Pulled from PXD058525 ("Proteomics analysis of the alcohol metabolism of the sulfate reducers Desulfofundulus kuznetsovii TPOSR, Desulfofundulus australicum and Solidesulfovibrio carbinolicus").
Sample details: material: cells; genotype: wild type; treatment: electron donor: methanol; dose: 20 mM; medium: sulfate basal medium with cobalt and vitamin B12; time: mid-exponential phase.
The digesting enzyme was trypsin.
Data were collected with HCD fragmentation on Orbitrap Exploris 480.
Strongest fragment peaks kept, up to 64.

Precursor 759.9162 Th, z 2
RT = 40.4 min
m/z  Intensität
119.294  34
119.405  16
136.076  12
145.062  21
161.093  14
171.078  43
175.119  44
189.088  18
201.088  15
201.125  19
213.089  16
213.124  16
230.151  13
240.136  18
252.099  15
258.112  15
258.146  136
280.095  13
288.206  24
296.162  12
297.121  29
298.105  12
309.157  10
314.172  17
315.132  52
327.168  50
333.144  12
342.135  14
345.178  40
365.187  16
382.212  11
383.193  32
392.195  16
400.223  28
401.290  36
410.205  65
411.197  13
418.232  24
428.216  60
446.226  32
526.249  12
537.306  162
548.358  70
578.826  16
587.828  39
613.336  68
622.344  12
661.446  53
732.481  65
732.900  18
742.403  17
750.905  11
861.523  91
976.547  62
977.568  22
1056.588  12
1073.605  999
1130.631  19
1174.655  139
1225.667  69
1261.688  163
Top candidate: SGLSTPDEALFLIR (high)
PTMs: none
Chemical formula: C68H111N17O22
Explained intensity: 80%
Backbone bonds with an ion: 12 of 13
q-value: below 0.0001
Source protein: Ketose-bisphosphate aldolase (C3Y92_19605, A0A4P6HPT9)
Observed mass: 1517.818 Da
Residues the ladder does not order: S1-G2
Peak annotations: 1073.605 = y9, 1261.688 = y11, 537.306 = y9 2+, 1174.655 = y10, 258.146 = b3, 861.523 = y7, 548.358 = y4, 732.481 = y6, 976.547 = y8, 428.216 = b5-H2O, 661.446 = y5, 327.168 = b4-H2O, 175.119 = y1, 171.078 = int. ST-H2O, 345.178 = b4, 587.828 = y10 2+, 401.290 = y3, 446.226 = b5, 288.206 = y2, 418.232 = a5, 145.062 = b2, 201.125 = int. LS, 189.088 = int. ST, 240.136 = b3-H2O, 314.172 = int. EAL, 213.089 = int. PD, 578.826 = y10-H2O 2+, 201.088 = int. EA, 161.093 = int. ST-CO, 230.151 = a3, 622.344 = y11-H2O 2+, 526.249 = int. PDEAL, 296.162 = int. EAL-H2O, 750.905 = p-H2O 2+